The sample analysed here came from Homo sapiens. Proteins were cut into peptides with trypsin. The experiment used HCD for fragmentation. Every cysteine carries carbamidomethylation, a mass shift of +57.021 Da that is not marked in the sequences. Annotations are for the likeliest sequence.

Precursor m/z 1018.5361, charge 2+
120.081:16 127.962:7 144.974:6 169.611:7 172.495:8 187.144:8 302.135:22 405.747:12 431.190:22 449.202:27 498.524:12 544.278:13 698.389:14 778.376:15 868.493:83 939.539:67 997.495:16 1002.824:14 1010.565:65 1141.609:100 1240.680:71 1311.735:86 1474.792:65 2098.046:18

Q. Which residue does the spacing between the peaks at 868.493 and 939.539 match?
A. It works out to 71.046, which fits alanine (A) (residue mass 71.037).

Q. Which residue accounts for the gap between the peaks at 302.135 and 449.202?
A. The peaks are 147.067 apart, matching phenylalanine (F) with residue mass 147.068.

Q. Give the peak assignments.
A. 698.389 (y6), 868.493 (y8), 939.539 (y9), 1010.565 (y10), 1141.609 (y11), 1240.680 (y12), 1311.735 (y13), 1474.792 (y14), 302.135 (b3), 449.202 (b4), 431.190 (b4-H2O), 544.278 (b5-H2O), 778.376 (b7-H2O), 120.081 (F immonium)

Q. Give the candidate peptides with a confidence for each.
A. ETAFIYAVMAAGLVHSVTR
Estimated confidence: confident, 99%

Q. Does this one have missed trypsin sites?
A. No missed cleavages.

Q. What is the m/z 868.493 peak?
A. That's y8 at m/z 868.493, in other words the last 8 residues (GLVHSVTR), charge 1+.

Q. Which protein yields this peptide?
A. Protein Wnt-16 (WNT16, Q9UBV4), residues 119 to 137.